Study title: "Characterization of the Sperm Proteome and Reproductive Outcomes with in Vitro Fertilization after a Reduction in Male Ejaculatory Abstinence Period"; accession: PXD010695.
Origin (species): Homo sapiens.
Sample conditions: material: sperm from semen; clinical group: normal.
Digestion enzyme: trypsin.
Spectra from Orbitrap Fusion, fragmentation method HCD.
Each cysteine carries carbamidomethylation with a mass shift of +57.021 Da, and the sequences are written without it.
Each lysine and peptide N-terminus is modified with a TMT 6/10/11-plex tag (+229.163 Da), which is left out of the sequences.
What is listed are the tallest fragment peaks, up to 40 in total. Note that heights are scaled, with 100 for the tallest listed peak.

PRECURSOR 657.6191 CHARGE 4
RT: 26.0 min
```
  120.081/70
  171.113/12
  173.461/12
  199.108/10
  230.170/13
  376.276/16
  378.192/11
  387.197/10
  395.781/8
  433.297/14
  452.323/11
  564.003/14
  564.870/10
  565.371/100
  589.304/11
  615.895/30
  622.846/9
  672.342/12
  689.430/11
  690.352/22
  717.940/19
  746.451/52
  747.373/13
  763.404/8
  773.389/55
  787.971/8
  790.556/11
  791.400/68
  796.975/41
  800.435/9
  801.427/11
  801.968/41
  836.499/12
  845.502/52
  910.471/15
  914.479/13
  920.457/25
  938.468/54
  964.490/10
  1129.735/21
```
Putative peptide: EETTTFPTGGFTPEIGKK
Confidence in the match: 0.98
Modified residues: only the fixed ones
Calculated monoisotopic mass: 2626.4463 Da
Mass error: +0.4 ppm
Matched intensity: 83%
Bonds covered: 13 of 17
Cleavage: one end was not made by the enzyme
Matched peaks:
565.371 y6++
120.081 Imm-F
791.400 b5+
773.389 b5-H2O+
938.468 b6+
845.502 y12++
746.451 y10++
796.975 y11++
615.895 y7++
920.457 b6-H2O+
690.352 b4+
1129.735 y6+
717.940 y9++
376.276 y1+
910.471 a6+
564.003 y12+++
230.170 intact tag
836.499 y12-H2O++
672.342 b4-H2O+
171.113 internal IG
790.556 y3+
689.430 y8++
589.304 b3+
452.323 y4++
199.108 internal PT
763.404 a5+
787.971 y11-H2O++
395.781 y3++